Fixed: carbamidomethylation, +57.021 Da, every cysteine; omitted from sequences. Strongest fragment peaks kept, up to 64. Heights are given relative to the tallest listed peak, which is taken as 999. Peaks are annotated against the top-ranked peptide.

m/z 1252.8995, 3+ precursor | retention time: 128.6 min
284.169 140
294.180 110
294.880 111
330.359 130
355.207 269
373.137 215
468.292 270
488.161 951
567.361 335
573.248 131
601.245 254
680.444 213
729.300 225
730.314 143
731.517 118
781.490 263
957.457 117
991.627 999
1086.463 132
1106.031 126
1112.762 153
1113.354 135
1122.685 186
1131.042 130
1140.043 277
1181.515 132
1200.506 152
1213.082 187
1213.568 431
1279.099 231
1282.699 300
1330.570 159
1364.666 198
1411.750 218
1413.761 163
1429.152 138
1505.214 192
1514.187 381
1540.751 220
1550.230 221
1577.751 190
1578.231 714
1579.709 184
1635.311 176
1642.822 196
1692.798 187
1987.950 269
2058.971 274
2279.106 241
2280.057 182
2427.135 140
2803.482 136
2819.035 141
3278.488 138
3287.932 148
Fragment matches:
y9	991.627
b4	488.161
y5	567.361
y11	1282.699
y4	468.292
y3	355.207
y7	781.490
y12	1411.750
b3	373.137
y6	680.444
y31^2	1692.798
y21^2	1213.082
y10	1122.685
y2	284.169
y20-NH3^2	1131.042
Ranked matches:
* NEEDVGAGDQGLM[Oxidation]FGYATDETEECMPLTIVLAHK (high)
Mods: oxidation on M13 | Chemical formula: C159H246N40O59S3 | Intensity explained: 38% | Taxon: Cricetulus griseus | Precursor neutral mass: 3755.677 Da

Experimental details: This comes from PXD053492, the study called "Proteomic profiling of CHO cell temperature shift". The sample was taken from Cricetulus griseus. Recorded for this sample: strain: CHO-K1 (monoclonal antibody producing); material: cells; medium: SFM-II; treatment: temperature shift to 31 °C. The sample was digested using trypsin. The mass spectrometer used was Orbitrap Eclipse, with HCD as the fragmentation method.